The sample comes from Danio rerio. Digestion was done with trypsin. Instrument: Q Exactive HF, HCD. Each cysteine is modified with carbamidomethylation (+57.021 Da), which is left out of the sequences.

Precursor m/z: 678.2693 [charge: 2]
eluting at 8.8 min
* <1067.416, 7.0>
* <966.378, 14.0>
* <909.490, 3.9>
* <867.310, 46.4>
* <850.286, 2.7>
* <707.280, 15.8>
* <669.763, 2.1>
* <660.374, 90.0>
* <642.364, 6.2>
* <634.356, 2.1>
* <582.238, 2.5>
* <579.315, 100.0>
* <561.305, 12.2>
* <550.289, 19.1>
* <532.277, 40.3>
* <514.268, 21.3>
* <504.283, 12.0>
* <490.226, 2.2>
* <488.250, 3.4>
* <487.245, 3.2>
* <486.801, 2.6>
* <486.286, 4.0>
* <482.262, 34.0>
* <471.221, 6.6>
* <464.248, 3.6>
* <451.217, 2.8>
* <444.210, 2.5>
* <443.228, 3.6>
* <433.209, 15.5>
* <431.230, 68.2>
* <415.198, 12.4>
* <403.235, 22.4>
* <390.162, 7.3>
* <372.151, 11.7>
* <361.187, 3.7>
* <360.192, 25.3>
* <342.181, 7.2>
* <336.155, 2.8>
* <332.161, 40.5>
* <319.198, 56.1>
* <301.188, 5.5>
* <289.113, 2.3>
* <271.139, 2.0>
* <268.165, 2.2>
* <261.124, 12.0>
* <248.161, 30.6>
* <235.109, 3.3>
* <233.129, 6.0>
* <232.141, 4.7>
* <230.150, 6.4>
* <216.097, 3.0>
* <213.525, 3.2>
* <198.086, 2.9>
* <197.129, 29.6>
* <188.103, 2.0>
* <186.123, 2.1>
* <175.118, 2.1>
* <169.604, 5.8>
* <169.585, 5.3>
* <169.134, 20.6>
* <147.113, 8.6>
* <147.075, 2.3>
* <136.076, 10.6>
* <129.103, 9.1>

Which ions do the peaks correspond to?
147.075 = a2; 175.118 = y1; 232.141 = y2; 289.113 = b3; 361.187 = y3; 372.151 = b4-H2O; 390.162 = b4; 471.221 = b5-H2O; 490.226 = y4; 582.238 = y10-H2O++; 669.763 = parent-NH3++; 707.280 = y6; 850.286 = y7-NH3; 867.310 = y7; 966.378 = y8; 1067.416 = y9

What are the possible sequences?
SSNTVCGCEEGR - 99%

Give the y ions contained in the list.
y1, y2, y3, y4, y6, y7, y8 and y9.

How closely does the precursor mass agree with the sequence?
By calculation the m/z is 678.2694, which means an error of -0.1 ppm.

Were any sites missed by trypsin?
No.

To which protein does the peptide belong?
Tumor necrosis factor receptor superfamily member 6 (fas, A0ACD6B665), residues 101 to 112.